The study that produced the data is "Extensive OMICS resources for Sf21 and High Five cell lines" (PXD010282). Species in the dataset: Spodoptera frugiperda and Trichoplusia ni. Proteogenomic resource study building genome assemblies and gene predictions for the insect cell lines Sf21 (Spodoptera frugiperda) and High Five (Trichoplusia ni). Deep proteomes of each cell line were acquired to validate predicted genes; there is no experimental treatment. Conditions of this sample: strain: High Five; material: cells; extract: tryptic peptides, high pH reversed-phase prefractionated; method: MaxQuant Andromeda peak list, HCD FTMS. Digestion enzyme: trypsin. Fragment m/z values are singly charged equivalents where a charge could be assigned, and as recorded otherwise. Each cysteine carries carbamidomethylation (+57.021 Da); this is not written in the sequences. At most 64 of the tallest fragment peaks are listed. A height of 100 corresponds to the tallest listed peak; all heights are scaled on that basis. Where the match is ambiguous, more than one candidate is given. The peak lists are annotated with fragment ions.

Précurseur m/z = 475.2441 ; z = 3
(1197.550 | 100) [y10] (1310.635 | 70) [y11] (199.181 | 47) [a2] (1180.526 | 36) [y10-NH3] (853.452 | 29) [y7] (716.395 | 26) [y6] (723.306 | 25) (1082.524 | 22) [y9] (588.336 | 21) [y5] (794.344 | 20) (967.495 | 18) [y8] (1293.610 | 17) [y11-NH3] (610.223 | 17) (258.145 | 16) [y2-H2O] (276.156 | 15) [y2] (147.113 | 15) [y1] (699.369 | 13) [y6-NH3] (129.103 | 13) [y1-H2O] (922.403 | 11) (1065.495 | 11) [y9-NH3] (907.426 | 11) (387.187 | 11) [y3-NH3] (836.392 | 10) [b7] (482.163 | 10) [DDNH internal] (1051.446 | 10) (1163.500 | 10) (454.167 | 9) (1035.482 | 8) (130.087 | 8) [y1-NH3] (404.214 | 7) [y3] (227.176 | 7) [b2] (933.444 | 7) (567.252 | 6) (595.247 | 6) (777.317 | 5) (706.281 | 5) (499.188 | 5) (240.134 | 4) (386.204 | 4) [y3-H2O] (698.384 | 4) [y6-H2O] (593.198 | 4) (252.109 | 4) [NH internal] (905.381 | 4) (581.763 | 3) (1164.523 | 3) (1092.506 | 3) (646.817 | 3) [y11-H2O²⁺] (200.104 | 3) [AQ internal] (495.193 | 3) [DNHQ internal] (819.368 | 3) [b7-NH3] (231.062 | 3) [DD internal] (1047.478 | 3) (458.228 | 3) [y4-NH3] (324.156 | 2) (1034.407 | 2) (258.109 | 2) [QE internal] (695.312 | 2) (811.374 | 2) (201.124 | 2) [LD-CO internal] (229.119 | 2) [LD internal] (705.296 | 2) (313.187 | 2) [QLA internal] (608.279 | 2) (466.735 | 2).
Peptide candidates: {"LLDDNHQLAQEK": 0.99}
Mods: none | Error: +0.1 ppm | Bond coverage: 10 of 11 | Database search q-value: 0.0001 | Organism: Trichoplusia ni | Observed mass: 1422.710 Da | Residues whose order the peaks leave open: L8-A9